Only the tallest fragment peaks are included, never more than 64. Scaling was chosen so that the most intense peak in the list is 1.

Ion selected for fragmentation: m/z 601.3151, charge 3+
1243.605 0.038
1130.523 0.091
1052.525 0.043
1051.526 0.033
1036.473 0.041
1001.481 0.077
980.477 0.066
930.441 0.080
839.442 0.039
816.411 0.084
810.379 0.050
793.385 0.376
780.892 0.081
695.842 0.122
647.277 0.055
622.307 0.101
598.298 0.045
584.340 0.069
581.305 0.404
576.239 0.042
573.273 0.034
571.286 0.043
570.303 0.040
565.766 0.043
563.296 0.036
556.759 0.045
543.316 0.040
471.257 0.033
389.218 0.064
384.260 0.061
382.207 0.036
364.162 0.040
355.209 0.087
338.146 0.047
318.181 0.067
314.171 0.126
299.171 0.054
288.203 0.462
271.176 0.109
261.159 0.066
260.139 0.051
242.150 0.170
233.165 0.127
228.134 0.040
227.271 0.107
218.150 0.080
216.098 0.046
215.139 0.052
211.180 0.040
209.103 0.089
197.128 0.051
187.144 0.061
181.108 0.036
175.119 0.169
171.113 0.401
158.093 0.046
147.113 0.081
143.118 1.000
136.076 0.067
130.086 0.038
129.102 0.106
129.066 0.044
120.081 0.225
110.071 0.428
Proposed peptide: GLAGLFIEAHPDPEHAK, confident, 99%
Mods: none | Precursor mass error: +4.2 ppm | Bonds covered: 13 of 16 | Measured neutral mass: 1800.923 Da | Cleavage: one end was not made by the enzyme
Peaks accounted for: [(143.118, "a2"), (110.071, "Imm-H"), (581.305, "y5"), (171.113, "b2"), (793.385, "y7"), (120.081, "Imm-F"), (242.150, "b3"), (233.165, "int LF-CO"), (314.171, "int IEA"), (695.842, "y12++"), (271.176, "a4"), (129.102, "y1-H2O"), (622.307, "y11++"), (1130.523, "y10"), (209.103, "int AH"), (355.209, "y3"), (816.411, "y15++"), (780.892, "y14++"), (147.113, "y1"), (930.441, "y8"), (218.150, "y2"), (1001.481, "y9"), (318.181, "int GLF"), (261.159, "int LF"), (389.218, "int AGLF"), (647.277, "int PDPEHA"), (299.171, "b4"), (338.146, "int EAH"), (556.759, "y10-H2O++"), (129.066, "int AG"), (565.766, "y10++"), (576.239, "int PDPEH"), (364.162, "int PEH"), (1243.605, "y11"), (130.086, "y1-NH3"), (563.296, "y5-H2O"), (181.108, "int AH-CO")]

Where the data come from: Protease used: trypsin. Which fragmentation method? HCD.